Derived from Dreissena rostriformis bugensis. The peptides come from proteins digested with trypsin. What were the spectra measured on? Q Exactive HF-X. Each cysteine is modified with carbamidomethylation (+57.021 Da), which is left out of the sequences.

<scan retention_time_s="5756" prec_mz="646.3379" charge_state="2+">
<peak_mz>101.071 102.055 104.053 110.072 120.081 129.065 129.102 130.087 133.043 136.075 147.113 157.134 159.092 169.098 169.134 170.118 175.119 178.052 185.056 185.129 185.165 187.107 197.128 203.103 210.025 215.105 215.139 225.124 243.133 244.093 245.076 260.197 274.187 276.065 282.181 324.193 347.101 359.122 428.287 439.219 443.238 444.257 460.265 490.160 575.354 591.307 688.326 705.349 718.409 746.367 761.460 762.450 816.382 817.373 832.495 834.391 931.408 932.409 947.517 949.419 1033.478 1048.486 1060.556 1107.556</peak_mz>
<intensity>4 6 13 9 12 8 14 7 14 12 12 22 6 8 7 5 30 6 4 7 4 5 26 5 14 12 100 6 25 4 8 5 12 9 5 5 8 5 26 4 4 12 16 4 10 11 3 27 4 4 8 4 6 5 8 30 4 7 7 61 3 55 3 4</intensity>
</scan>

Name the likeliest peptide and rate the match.
AICDASVFPAIK
Conf.: 99%
Could also be: n/a

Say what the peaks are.
- imm. F, 120.081
- y1-H2O, 129.102
- y1-NH3, 130.087
- imm. C(cam), 133.043
- y1, 147.113
- a2, 157.134
- b2, 185.129
- y2, 260.197
- y4, 428.287
- y5, 575.354
- y7, 761.460
- y8, 832.495
- y9, 947.517
- y10, 1107.556

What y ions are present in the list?
y1, y2, y4, y5, y7, y8, y9 and y10.